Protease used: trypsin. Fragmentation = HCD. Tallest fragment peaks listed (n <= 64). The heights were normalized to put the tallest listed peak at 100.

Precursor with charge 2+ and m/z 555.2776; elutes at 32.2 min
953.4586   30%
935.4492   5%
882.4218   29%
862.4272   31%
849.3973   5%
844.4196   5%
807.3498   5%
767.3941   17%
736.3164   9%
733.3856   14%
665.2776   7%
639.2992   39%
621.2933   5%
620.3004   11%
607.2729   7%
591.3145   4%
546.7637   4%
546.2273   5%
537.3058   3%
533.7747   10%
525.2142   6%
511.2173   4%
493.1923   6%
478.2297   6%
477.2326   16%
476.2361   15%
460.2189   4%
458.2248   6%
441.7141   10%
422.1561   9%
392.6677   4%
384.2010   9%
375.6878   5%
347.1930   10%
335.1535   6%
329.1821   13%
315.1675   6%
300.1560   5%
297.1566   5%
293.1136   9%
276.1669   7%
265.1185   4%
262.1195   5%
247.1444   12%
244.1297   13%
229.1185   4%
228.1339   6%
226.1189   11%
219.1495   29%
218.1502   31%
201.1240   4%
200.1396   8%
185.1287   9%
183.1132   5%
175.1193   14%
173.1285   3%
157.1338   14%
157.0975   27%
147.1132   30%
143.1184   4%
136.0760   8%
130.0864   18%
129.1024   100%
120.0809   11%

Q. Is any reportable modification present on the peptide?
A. Yes, it has carbamylation on the N-terminus.

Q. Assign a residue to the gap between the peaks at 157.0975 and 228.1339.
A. It works out to 71.0364, which fits alanine (A) (residue mass 71.0371).

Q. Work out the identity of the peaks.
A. 147.1132 y1, 218.1502 y2, 347.1930 y3, 476.2361 y4, 639.2992 y5, 767.3941 y6, 384.2010 y6^2, 882.4218 y7, 441.7141 y7^2, 953.4586 y8, 477.2326 y8^2, 157.0975 b1, 228.1339 b2, 130.0864 y1-NH3, 201.1240 y2-NH3, 329.1821 y3-H2O, 458.2248 y4-H2O, 621.2933 y5-H2O, 375.6878 y6-NH3^2, 935.4492 y8-H2O, 129.1024 a1, 200.1396 a2, 315.1675 a3, 546.7637 p-NH3^2, 244.1297 int. DK, 265.1185 int. YE-CO, 293.1136 int. YE, 422.1561 int. YEE, 478.2297 int. ADKY, 493.1923 int. YEEA, 136.0760 Imm-Y

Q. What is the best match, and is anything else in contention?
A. (+43.01)-LADKYEEAK
Conf.: 0.99

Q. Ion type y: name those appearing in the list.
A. y1, y2, y3, y4, y5, y6, y7 and y8.

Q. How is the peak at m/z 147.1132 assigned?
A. The signal at m/z 147.1132 is annotated y1: the last residue (K), charge 1+.

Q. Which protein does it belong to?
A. Nuclear pore complex protein Nup88 (NUP88, Q99567), residues 622 to 630.